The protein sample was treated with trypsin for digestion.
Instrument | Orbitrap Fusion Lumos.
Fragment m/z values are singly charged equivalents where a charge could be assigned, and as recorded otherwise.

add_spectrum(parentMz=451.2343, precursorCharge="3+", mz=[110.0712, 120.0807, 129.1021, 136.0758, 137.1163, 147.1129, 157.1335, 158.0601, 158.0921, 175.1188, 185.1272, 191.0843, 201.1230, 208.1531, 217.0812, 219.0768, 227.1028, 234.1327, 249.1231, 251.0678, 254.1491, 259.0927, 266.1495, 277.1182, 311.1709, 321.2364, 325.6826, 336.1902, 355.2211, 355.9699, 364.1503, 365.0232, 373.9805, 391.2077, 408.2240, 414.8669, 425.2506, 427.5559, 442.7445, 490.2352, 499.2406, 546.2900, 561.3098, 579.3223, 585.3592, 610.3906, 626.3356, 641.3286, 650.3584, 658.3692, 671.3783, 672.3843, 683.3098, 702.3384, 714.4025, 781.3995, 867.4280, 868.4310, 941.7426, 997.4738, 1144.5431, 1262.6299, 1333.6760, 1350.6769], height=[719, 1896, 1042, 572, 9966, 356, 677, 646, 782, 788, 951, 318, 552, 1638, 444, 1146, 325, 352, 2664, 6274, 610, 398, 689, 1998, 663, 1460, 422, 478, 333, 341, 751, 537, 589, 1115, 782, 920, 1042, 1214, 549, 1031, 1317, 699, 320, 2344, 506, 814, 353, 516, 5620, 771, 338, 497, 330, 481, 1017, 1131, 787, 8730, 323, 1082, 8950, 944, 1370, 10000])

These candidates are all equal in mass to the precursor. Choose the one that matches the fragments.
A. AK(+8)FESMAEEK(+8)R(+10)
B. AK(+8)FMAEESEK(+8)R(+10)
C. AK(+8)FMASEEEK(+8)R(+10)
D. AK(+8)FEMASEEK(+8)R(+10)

Option A: AK(+8)FESMAEEK(+8)R(+10).

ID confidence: secure, 99%
Identified fragments:
- immonium F, 120.08
- y1, 185.13
- b2, 208.15
- ES internal, 217.08
- FE-CO internal, 249.12
- EE internal, 259.09
- FE internal, 277.12
- y2, 321.24
- y5++, 325.68
- b3, 355.22
- FES internal, 364.15
- y6++, 391.21
- y10+++, 427.56
- y8-H2O++, 490.24
- y8++, 499.24
- y4-H2O, 561.31
- y4, 579.32
- y5, 650.36
- b6, 702.34
- y6, 781.40
- y7, 868.43
- y8, 997.47
- y9, 1144.54
- y10-H2O, 1262.63